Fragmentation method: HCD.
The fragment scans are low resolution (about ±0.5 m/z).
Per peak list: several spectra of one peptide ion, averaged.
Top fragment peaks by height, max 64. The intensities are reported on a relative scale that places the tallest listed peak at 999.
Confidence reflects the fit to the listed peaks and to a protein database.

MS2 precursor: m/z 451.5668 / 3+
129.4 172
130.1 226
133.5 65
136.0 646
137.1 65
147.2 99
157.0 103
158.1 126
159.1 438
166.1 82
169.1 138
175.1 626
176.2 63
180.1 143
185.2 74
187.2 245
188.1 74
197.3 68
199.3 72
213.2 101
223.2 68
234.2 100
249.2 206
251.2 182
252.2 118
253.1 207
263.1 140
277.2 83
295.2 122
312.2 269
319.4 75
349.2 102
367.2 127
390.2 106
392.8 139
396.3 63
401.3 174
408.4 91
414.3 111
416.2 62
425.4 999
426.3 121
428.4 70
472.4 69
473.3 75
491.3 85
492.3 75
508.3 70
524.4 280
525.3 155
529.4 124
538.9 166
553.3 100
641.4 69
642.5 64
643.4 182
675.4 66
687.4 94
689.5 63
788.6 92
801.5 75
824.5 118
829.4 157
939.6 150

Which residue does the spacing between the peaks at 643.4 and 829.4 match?
A residue mass of 186.1, that of tryptophan (W), matches the observed gap of 186.0.

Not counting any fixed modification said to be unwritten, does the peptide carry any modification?
None to report.

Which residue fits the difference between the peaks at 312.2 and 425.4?
Difference 113.2, in line with leucine or isoleucine (L/I) (residue mass 113.1).

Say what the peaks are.
imm. Y 136.0
imm. W 159.1
y1 175.1
y3^2+ 213.2
a2 249.2
b2 277.2
y2-NH3 295.2
y2 312.2
b3-H2O 396.3
y3-NH3 408.4
b3 414.3
y3 425.4
y3 M+1 426.3
y4 524.4
b4 529.4
y8^2+ 538.9
b5 643.4
y6 824.5
b6 829.4
y7 939.6

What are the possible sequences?
YLHDNWVLHR [almost certain]

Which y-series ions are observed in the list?
y1, y2, y3, y4, y6, y7 and y8.

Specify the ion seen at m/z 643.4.
Assignment for m/z 643.4: b5, i.e. the first 5 residues (YLHDN), charge 1+.

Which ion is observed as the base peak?
That peak, m/z 425.4, is y3: the last 3 residues (LHR), charge 1+.

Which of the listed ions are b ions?
b2, b3, b4, b5 and b6.